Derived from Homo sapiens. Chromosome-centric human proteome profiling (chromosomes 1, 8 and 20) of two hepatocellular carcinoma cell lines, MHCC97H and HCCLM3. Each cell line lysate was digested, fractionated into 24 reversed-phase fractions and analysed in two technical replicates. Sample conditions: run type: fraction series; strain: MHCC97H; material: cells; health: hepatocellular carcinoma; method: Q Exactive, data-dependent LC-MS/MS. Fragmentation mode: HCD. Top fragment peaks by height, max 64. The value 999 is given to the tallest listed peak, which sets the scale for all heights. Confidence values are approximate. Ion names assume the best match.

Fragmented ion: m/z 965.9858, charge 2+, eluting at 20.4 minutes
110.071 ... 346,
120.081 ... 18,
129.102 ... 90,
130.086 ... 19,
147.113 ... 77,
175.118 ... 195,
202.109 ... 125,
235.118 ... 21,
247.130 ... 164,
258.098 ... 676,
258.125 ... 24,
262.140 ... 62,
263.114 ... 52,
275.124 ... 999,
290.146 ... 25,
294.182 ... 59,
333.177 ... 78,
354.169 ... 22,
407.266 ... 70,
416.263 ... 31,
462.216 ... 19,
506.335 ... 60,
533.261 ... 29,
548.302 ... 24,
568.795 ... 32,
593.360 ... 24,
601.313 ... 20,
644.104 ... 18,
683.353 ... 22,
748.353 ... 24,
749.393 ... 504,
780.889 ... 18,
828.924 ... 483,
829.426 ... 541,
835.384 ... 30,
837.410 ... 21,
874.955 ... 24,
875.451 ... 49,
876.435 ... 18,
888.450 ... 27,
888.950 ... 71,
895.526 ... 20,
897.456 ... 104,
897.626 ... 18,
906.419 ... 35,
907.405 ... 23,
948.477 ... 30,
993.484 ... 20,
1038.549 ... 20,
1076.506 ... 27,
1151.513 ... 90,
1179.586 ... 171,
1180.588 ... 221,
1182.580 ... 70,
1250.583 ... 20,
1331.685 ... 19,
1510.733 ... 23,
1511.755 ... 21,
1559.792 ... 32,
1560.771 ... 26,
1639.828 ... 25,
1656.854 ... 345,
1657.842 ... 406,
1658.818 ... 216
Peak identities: H immonium = 110.07 | y1-H2O+ = 129.10 | y1-NH3+ = 130.09 | y1+ = 147.11 | int. HP = 235.12 | a2+ = 247.13 | y2+ = 262.14 | b2+ = 275.12 | int. PPV = 294.18 | y3+ = 333.18 | b3-H2O+ = 354.17 | int. PPVL = 407.27 | y4+ = 462.22 | int. PPVLV = 506.34 | y5+ = 533.26 | y7+ = 748.35 | y17++ = 828.92 | y17++ 13C = 829.43 | y8+ = 835.38 | y18-H2O++ = 888.45 | y18-NH3++ = 888.95 | y18++ = 897.46 | y9+ = 906.42 | y12+ = 1151.51 | y13+ = 1250.58 | y16+ = 1559.79 | y17-NH3+ = 1639.83 | y17+ = 1656.85
Match: HHPPVLVSSAASSQAEADK
Estimated confidence: 0.99
Other candidates: none in contention
Modified residues: none
Monoisotopic mass: 1929.9545 Da
Mass error: +1.3 ppm
Explained intensity: 55%
Bond coverage: 13 of 18
Source protein: Triple functional domain protein (TRIO, O75962)
Residues: 2347-2365
Measured neutral mass: 1929.957 Da